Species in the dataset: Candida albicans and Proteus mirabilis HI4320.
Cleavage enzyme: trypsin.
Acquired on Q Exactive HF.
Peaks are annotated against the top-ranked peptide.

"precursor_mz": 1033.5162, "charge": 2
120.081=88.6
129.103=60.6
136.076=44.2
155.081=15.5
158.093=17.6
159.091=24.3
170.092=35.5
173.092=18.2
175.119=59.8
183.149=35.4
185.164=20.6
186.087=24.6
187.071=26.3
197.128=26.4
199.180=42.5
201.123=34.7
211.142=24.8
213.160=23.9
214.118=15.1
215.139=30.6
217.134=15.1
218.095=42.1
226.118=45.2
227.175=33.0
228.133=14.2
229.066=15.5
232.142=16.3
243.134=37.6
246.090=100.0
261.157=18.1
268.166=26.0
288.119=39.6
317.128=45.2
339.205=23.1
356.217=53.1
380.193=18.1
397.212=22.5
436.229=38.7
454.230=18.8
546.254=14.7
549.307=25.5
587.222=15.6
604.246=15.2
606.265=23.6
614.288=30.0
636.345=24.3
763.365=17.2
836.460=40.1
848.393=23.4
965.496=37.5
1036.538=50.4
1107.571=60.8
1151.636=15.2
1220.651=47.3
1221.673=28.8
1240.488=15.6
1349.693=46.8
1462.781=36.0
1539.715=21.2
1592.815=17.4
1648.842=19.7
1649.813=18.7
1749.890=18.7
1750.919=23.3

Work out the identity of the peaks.
120.081 = Imm-F | 155.081 = internal AT-H2O | 158.093 = y1-NH3 | 173.092 = internal AT | 175.119 = y1 | 187.071 = internal GE | 201.123 = internal SL | 215.139 = internal EI-CO | 218.095 = a2 | 229.066 = b2-NH3 | 243.134 = internal EI | 246.090 = b2 | 261.157 = internal IF | 288.119 = internal TGE | 317.128 = b3 | 356.217 = internal IEL | 436.229 = y3 | 549.307 = y4 | 604.246 = b6 | 636.345 = y5 | 836.460 = y7 | 965.496 = y8 | 1036.538 = y9 | 1107.571 = y10 | 1220.651 = y11 | 1349.693 = y12 | 1462.781 = y13 | 1648.842 = y15 | 1749.890 = y16

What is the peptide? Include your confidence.
NMATGEIELAAESLSIFNR [99%]